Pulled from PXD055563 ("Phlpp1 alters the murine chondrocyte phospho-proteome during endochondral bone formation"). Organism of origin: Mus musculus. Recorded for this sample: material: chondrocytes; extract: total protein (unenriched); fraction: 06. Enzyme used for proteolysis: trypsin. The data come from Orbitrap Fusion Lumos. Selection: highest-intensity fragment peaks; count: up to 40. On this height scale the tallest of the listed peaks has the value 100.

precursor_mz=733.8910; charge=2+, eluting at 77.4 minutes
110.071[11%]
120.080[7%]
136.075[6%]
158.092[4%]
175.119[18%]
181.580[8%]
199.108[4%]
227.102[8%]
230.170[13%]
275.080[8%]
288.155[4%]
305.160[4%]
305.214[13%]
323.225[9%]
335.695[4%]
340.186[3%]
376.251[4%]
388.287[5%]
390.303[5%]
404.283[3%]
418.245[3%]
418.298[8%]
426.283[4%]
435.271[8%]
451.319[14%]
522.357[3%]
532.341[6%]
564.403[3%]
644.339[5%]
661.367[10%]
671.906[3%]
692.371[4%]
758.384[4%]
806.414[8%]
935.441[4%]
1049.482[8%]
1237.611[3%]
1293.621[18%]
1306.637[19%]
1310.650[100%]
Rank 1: [TMTpro]-LNC[Carbamidomethyl]NPELFR
Posterior probability: 0.99
Modified residues: a TMTpro tag on the N-terminus and carbamidomethylation on C3
Elemental formula: C58[13C]7H104N16[15N]2O18S
Mass error: +0.2 ppm
Cleavages seen: 6 of 8
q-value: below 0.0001
Source protein: Protein transport protein Sec24A (Sec24a, Q3U2P1)
Species: Mus musculus
Observed mass: 1465.767 Da
Order taken from the database: P5-E6, L7-F8
Interpreted peaks: imm F at 120.080 | y1-NH3 at 158.092 | y1 at 175.119 | y2-NH3 at 305.160 | whole tag at 305.214 | internal PEL at 340.186 | a1 at 390.303 | y3-NH3 at 418.245 | b1 at 418.298 | y3 at 435.271 | b2 at 532.341 | y5-NH3 at 644.339 | y5 at 661.367 | b3 at 692.371 | y6-NH3 at 758.384 | b4 at 806.414 | y7 at 935.441 | y8 at 1049.482